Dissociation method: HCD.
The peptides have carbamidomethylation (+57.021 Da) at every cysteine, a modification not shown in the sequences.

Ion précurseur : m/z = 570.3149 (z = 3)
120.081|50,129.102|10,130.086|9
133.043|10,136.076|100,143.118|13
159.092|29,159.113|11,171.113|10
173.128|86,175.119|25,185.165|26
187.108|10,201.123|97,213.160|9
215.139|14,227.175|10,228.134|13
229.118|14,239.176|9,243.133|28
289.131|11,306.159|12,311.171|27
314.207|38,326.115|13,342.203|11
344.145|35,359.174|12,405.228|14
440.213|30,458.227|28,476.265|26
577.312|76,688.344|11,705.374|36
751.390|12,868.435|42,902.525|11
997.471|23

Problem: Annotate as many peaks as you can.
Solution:
136.076: imm Y
201.123: b2
173.128: a2
577.312: y5
868.435: y7
314.207: b3
705.374: y6
243.133: internal-LE
185.165: internal-LV-CO
476.265: y4
175.119: y1
997.471: y8
405.228: y3
215.139: internal-LE-CO
143.118: internal-AV-CO
306.159: y2
342.203: internal-VLE
159.113: internal-VS-CO
688.344: y6-NH3
289.131: y2-NH3
171.113: internal-AV
187.108: internal-VS
227.175: internal-LL
213.160: internal-LV

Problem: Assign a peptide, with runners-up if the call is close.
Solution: SLLVSVLEYQTAVMR (confidence 99%)

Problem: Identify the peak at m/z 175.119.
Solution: Assignment for m/z 175.119: y1, i.e. the last residue (R), charge 1+.

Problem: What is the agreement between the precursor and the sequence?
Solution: Against the calculated m/z of 570.3149, the error is 0.0 ppm.